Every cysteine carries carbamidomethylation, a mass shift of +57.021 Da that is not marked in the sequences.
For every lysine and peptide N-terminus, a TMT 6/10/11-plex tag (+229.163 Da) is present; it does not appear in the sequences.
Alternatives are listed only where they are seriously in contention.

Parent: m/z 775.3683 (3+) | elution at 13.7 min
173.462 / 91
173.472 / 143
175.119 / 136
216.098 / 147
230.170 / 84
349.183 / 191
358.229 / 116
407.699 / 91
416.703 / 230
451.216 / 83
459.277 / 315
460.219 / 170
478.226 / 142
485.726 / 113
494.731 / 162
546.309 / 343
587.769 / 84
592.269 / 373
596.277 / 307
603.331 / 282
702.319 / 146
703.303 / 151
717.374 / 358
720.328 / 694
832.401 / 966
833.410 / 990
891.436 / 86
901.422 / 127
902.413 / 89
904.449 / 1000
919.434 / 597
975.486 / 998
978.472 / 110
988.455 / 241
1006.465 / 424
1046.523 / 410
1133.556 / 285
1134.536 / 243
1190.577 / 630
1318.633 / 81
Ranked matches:
  GATSGNDSSQGSAAAIQNESSR (confident, 99%)
Formula: C87[13C]4H151N30[15N]O40 | Calculated monoisotopic mass: 2323.0839 Da | Precursor error: -0.4 ppm | Intensity explained: 87% | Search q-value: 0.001 | Protein's organism: Chaetomium thermophilum | Measured neutral mass: 2323.083 Da | Stretches of unproven order: G1-A2
Peak annotations: 175.119 is y_1 +R; 349.183 is y_3 +SS; 478.226 is y_4 +E; 592.269 is y_5 +N; 720.328 is y_6 +Q; 833.410 is y_7 +I; 904.449 is y_8 +A; 975.486 is y_9 +A; 1046.523 is y_10 +A; 1133.556 is y_11 +S; 1190.577 is y_12 +G; 1318.633 is y_13 +Q; 358.229 is b_2 +GA; 459.277 is b_3 +T; 546.309 is b_4 +S; 603.331 is b_5 +G; 717.374 is b_6 +N; 832.401 is b_7 +D; 919.434 is b_8 +S; 1006.465 is b_9 +S; 460.219 is y_4-H2O; 702.319 is y_6-H2O; 703.303 is y_6-NH3; 901.422 is b_8-H2O; 902.413 is b_8-NH3; 988.455 is b_9-H2O; 891.436 is a_8; 978.472 is a_9; 216.098 is internal SQ; 230.170 is intact tag

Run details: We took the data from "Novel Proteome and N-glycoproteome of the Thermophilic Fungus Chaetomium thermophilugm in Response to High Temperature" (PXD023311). The sample originates from Thermochaetoides thermophila. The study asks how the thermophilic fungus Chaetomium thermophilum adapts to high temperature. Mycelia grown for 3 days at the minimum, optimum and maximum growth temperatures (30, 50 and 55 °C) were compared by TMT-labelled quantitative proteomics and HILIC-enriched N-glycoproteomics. Proteolytic enzyme: trypsin. The fragmentation method was HCD, and the measurements were made on Q Exactive Plus.